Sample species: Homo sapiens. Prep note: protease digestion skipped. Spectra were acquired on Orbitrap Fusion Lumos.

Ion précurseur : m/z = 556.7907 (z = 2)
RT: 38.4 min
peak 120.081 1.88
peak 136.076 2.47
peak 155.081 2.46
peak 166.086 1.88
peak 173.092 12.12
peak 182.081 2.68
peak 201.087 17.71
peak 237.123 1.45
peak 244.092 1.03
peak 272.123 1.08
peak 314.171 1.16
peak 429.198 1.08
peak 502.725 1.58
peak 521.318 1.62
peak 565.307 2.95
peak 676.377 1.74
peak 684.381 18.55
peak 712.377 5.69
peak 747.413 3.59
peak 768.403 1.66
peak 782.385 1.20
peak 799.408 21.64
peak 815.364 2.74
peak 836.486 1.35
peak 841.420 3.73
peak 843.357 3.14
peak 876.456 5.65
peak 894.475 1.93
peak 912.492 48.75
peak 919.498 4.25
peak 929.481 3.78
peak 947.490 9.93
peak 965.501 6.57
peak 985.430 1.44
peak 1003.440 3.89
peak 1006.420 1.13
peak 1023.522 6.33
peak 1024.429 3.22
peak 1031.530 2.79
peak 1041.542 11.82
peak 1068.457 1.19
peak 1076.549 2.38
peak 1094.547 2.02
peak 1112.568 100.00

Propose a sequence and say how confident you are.
AELDYRKAF [0.99]

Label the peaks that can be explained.
120.081 = immonium F | 136.076 = immonium Y | 166.086 = y1 | 173.092 = a2 | 201.087 = b2 | 237.123 = y2 | 314.171 = b3 | 429.198 = b4 | 521.318 = y4 | 684.381 = y5 | 782.385 = y6-NH3 | 799.408 = y6 | 876.456 = b7 | 894.475 = y7-H2O | 912.492 = y7 | 919.498 = a8 | 929.481 = b8-H2O | 947.490 = b8 | 1023.522 = y8-H2O | 1041.542 = y8 | 1112.568 = precursor
Likely co-fragmented peptide: AEAEFYRQV [z=2] - 272.123 = b3 | 565.307 = y4 | 712.377 = y5 | 841.420 = y6